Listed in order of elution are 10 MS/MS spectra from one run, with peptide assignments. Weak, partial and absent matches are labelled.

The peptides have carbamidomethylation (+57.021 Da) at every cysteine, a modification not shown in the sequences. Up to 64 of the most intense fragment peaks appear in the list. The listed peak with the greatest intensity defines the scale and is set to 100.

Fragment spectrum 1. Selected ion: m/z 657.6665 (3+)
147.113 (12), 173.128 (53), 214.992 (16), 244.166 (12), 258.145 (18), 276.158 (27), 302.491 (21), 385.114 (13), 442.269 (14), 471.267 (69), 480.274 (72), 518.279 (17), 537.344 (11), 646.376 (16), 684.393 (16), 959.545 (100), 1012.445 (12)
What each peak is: no ion series assigned
ID: unknown

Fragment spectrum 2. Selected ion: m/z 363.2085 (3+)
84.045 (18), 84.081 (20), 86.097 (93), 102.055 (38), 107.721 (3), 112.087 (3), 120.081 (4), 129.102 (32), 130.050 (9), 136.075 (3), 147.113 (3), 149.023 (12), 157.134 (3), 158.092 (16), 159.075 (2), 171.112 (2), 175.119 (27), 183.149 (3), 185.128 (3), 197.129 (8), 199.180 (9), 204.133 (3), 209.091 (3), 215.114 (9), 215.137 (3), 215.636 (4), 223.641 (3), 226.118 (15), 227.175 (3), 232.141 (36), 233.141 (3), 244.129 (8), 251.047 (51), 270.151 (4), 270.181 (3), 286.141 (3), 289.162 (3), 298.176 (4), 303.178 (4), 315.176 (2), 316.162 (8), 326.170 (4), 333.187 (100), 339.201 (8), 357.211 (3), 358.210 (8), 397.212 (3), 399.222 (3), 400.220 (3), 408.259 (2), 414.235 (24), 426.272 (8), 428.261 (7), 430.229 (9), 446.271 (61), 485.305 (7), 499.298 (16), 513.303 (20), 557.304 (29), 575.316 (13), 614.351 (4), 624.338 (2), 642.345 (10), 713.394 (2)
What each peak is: 175.119 -> y1, 232.141 -> y2, 333.187 -> y3, 446.271 -> y4, 223.641 -> y4 2+, 575.316 -> y5, 244.129 -> b2, 357.211 -> b3, 414.235 -> b4, 513.303 -> b5, 642.345 -> b6, 158.092 -> y1-NH3, 215.114 -> y2-NH3, 315.176 -> y3-H2O, 316.162 -> y3-NH3, 428.261 -> y4-H2O, 557.304 -> y5-H2O, 713.394 -> y7-H2O, 226.118 -> b2-H2O, 339.201 -> b3-H2O, 397.212 -> b4-NH3, 624.338 -> b6-H2O, 485.305 -> a5, 614.351 -> a6, 159.075 -> internal TG, 171.112 -> internal IG, 197.129 -> internal LT-H2O, 215.137 -> internal LT, 270.181 -> internal IGV, 286.141 -> internal GVE, 399.222 -> internal IGVE, 84.045 -> imm E-H2O, 84.081 -> imm K-NH3, 86.097 -> imm L/I, 102.055 -> imm E, 112.087 -> imm R-NH3
ID: DKIGVELTGR
Conf.: secure, 99%
Theoretical neutral mass: 1086.6033 Da
Share of listed intensity explained: 74%
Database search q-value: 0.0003

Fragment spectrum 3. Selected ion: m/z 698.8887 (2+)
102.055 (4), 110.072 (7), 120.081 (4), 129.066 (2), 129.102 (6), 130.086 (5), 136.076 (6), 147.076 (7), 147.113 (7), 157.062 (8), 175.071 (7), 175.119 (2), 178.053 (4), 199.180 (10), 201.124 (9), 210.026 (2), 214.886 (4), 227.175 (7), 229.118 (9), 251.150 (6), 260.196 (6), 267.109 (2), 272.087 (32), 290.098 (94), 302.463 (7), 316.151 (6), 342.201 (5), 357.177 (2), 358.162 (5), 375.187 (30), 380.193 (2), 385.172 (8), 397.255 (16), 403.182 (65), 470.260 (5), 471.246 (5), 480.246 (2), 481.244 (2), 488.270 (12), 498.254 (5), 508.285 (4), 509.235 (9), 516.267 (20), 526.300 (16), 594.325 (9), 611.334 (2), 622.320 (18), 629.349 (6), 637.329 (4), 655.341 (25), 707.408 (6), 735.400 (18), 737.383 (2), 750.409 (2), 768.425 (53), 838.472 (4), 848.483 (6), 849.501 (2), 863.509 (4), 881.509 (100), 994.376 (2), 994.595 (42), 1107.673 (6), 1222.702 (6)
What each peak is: 147.113 -> y1, 655.341 -> y6, 768.425 -> y7, 629.349 -> b5, 129.102 -> y1-H2O, 130.086 -> y1-NH3, 637.329 -> y6-H2O, 611.334 -> b5-H2O, 110.072 -> imm H
ID: TKVNWLAHNVSK
Conf.: probable, 85%
Theoretical neutral mass: 1395.7623 Da
Share of listed intensity explained: 14%
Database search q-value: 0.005

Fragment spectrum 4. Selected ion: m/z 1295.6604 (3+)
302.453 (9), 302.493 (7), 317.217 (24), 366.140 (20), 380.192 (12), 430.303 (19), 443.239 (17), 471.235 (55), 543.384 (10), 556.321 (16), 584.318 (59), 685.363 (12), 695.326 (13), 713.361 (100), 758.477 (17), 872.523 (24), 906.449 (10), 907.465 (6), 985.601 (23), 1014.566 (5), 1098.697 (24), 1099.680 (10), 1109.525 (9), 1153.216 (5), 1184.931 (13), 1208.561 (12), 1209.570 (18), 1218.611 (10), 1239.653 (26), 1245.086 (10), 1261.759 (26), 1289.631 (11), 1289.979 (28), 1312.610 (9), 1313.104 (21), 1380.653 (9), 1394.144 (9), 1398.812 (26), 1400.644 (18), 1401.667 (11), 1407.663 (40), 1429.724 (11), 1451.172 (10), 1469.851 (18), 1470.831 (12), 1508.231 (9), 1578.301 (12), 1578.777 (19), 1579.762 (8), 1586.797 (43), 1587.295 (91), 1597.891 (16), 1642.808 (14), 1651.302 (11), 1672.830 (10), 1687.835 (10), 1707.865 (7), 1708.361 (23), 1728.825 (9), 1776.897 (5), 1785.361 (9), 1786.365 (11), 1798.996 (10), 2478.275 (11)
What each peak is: 317.217 -> y3, 430.303 -> y4, 543.384 -> y5, 758.477 -> y8, 872.523 -> y9, 985.601 -> y10, 1098.697 -> y11, 1261.759 -> y12, 1398.812 -> y13, 1469.851 -> y14, 1597.891 -> y15, 2478.275 -> y23, 1239.653 -> y23 2+, 1586.797 -> y29 2+, 1651.302 -> y30 2+, 1707.865 -> y31 2+, 471.235 -> b4, 584.318 -> b5, 713.361 -> b6, 1407.663 -> b12, 1208.561 -> b21 2+, 1312.610 -> b23 2+, 1394.144 -> b24 2+, 1578.301 -> y29-NH3 2+, 1642.808 -> y30-NH3 2+, 695.326 -> b12-H2O 2+, 443.239 -> a4, 556.321 -> a5, 685.363 -> a6, 1289.631 -> parent-H2O 3+, 1289.979 -> parent-NH3 3+, 380.192 -> internal HLE, 1313.104 -> b23 2+ isotope, 1587.295 -> y29 2+ isotope, 1708.361 -> y31 2+ isotope
ID: SFVHLEPMSHELPCGHTQTVQAHYILNGGTLLGLK
Conf.: probable, 90%
Theoretical neutral mass: 3883.9502 Da
Share of listed intensity explained: 74%
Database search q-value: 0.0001

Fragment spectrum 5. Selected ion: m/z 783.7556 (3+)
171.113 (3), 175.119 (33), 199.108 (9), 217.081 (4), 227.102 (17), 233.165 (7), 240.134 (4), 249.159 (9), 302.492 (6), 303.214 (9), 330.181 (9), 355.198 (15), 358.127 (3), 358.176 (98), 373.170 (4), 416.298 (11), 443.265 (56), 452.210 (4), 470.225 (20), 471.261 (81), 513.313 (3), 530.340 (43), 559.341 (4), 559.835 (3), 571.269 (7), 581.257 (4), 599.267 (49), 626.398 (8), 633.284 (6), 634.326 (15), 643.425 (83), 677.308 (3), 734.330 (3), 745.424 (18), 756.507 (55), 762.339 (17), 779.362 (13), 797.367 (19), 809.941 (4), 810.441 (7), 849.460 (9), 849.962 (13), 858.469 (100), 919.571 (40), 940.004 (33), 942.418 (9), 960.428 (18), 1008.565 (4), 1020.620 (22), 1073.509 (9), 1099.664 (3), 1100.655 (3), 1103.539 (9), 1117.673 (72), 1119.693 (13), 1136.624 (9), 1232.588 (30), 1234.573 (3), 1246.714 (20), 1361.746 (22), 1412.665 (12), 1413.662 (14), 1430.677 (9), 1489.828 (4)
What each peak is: 175.119 -> y1, 303.214 -> y2, 416.298 -> y3, 530.340 -> y4, 643.425 -> y5, 756.507 -> y6, 919.571 -> y7, 1020.620 -> y8, 1117.673 -> y9, 559.341 -> y9 2+, 1246.714 -> y10, 1361.746 -> y11, 1489.828 -> y12, 745.424 -> y12 2+, 809.941 -> y13 2+, 858.469 -> y14 2+, 940.004 -> y15 2+, 358.176 -> b3, 471.261 -> b4, 634.326 -> b5, 1103.539 -> b9, 1232.588 -> b10, 1430.677 -> b12, 513.313 -> y4-NH3, 626.398 -> y5-NH3, 1099.664 -> y9-H2O, 1100.655 -> y9-NH3, 849.460 -> y14-H2O 2+, 849.962 -> y14-NH3 2+, 1412.665 -> b12-H2O, 1413.662 -> b12-NH3, 330.181 -> a3, 443.265 -> a4, 171.113 -> internal PT-CO, 199.108 -> internal PT, 227.102 -> internal PE, 355.198 -> internal PEK, 373.170 -> internal EKD, 470.225 -> internal PEKD, 599.267 -> internal PEKDE, 810.441 -> y13 2+ isotope
ID: (pyro)-QVFLYPEKDEPTYILNIKR
Conf.: secure, 99%
Theoretical neutral mass: 2348.2416 Da
Share of listed intensity explained: 86%
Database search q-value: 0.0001

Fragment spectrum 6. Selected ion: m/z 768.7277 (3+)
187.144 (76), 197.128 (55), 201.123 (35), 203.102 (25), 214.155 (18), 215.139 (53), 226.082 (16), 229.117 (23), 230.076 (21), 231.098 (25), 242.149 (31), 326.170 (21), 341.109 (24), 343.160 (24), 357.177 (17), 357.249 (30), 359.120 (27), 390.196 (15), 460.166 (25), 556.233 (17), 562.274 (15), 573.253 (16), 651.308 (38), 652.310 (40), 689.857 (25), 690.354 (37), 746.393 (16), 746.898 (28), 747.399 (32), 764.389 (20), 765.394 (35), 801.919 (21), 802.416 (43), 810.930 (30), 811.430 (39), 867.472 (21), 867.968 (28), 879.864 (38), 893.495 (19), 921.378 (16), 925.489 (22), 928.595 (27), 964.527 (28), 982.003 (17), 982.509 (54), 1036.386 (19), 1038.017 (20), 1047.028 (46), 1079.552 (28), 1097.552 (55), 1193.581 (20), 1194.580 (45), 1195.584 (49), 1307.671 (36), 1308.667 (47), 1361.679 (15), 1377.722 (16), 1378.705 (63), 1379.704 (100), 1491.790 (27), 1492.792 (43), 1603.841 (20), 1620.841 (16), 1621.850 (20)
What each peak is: 390.196 -> y3, 651.308 -> y5, 764.389 -> y6, 1193.581 -> y10, 1377.722 -> y12, 215.139 -> b2, 573.253 -> b5, 1079.552 -> b19 2+, 746.393 -> y6-H2O, 197.128 -> b2-H2O, 326.170 -> b3-H2O, 556.233 -> b5-NH3, 187.144 -> a2
ID: ITENDIQIALDDAKINFNEK
Conf.: probable, 90%
Theoretical neutral mass: 2303.1645 Da
Share of listed intensity explained: 20%
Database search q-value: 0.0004

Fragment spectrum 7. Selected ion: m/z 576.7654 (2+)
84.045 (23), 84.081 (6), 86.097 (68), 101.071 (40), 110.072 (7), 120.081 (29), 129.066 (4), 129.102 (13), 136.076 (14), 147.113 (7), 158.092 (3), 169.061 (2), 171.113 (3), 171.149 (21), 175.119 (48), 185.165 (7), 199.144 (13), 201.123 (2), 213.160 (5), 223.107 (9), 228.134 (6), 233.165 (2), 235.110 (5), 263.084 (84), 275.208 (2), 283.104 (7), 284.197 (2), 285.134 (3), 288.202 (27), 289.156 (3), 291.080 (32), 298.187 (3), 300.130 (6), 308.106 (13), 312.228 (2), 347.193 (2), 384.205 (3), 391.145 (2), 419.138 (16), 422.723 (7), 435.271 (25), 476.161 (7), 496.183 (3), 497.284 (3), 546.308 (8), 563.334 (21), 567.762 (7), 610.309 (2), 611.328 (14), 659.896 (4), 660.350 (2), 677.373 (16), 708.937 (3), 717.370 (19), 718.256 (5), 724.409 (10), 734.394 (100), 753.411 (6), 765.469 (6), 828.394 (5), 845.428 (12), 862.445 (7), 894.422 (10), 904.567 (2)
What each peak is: no ion series assigned
ID: not identified
Part of the spectrum fits: HFVINLIGDFEVAEK/3 at m/z 577.64, with 147.113 -> y1, 285.134 -> b2, 347.193 -> y3, 384.205 -> b3, 497.284 -> b4, 611.328 -> b5, 724.409 -> b6, 894.422 -> y8

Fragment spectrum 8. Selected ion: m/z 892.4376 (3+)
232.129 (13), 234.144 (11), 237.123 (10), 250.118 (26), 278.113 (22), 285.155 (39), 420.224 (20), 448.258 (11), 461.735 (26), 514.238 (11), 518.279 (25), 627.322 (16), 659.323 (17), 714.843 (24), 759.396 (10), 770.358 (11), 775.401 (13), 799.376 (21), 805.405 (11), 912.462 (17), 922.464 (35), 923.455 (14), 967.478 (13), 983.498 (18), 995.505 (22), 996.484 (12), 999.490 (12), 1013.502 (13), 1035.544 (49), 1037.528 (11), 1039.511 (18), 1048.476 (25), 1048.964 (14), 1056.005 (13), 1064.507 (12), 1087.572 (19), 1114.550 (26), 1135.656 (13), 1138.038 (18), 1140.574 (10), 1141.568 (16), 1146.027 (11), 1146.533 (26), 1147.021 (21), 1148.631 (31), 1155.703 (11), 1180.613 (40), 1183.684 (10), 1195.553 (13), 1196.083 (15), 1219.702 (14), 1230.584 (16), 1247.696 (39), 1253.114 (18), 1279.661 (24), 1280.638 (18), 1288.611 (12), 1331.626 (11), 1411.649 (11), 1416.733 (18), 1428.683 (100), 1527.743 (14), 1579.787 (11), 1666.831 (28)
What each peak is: 232.129 -> y2, 967.478 -> y8, 1180.613 -> y10, 1279.661 -> y11, 1416.733 -> y12, 1579.787 -> y13, 1666.831 -> y14, 983.498 -> y16 2+, 1114.550 -> y18 2+, 1196.083 -> y19 2+, 1253.114 -> y20 2+, 1288.611 -> y21 2+, 285.155 -> b3
ID: VANYFDWISYHVGRPFISQYNV
Conf.: secure, 99%
Theoretical neutral mass: 2674.2969 Da
Share of listed intensity explained: 22%
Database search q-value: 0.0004

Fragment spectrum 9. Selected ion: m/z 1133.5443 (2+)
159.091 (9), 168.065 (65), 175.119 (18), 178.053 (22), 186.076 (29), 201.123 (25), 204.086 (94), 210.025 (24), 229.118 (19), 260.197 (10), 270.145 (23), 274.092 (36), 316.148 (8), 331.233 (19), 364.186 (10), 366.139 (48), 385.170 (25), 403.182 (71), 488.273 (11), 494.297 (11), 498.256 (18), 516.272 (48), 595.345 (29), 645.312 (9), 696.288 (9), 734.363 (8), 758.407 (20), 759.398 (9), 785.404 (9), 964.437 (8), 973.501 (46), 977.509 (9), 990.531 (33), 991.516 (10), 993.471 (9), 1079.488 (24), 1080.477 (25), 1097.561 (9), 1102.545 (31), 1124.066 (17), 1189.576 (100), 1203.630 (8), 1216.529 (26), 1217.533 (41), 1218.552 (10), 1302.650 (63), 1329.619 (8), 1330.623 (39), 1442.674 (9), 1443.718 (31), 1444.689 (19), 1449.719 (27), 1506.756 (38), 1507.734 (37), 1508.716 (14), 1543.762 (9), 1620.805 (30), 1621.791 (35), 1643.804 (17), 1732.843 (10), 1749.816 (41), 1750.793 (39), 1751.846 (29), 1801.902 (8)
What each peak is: 260.197 -> y2, 331.233 -> y3, 494.297 -> y4, 595.345 -> y5, 758.407 -> y6, 973.501 -> y8, 1102.545 -> y9, 1189.576 -> y10, 1302.650 -> y11, 1449.719 -> y12, 1506.756 -> y13, 1620.805 -> y14, 1749.816 -> y15, 403.182 -> b4, 516.272 -> b5, 645.312 -> b6, 270.145 -> b3-H2O, 385.170 -> b4-H2O, 498.256 -> b5-H2O, 488.273 -> a5, 201.123 -> internal SI, 229.118 -> internal ID, 316.148 -> internal SID
ID: SSIDIENGFISESQYTYALK via the M+1 peak
Conf.: probable, 90%
Theoretical neutral mass: 2264.0849 Da
Share of listed intensity explained: 44%

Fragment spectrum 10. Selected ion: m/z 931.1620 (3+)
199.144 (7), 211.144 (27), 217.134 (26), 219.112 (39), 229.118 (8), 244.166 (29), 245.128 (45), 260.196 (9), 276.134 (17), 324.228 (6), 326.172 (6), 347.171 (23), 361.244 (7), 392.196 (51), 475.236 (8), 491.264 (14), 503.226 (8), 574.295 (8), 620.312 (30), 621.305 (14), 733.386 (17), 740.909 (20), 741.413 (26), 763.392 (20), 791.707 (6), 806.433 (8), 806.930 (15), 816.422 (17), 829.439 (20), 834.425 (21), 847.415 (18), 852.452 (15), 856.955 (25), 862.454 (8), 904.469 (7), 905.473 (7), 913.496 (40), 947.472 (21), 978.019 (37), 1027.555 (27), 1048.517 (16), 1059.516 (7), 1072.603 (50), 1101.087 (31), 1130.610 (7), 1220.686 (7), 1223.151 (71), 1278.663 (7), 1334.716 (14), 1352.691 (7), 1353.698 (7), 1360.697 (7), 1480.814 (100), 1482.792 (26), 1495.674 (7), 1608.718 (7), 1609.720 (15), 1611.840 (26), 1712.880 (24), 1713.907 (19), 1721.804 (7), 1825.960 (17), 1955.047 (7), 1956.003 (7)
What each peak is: 260.196 -> y2, 361.244 -> y3, 1220.686 -> y11, 1480.814 -> y13, 740.909 -> y13 2+, 1611.840 -> y14, 806.433 -> y14 2+, 1712.880 -> y15, 856.955 -> y15 2+, 1825.960 -> y16, 913.496 -> y16 2+, 1955.047 -> y17, 978.019 -> y17 2+, 1027.555 -> y18 2+, 1101.087 -> y19 2+, 1223.151 -> y21 2+, 1360.697 -> y23 2+, 219.112 -> b2, 347.171 -> b3, 1278.663 -> y22-NH3 2+, 217.134 -> internal PF-CO, 229.118 -> internal VE, 245.128 -> internal PF, 276.134 -> internal FQ, 392.196 -> internal PFF, 491.264 -> internal PFFV, 733.386 -> internal PFFVEL, 741.413 -> y13 2+ isotope
ID: AFQPFFVELTMPYSVIRGEAFTLK
Conf.: probable, 90%
Theoretical neutral mass: 2790.4455 Da
Share of listed intensity explained: 59%
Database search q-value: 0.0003

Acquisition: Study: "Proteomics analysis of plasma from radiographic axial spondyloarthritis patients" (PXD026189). Origin (species): Homo sapiens. The digest was prepared with trypsin. Acquisition was done on Q Exactive HF.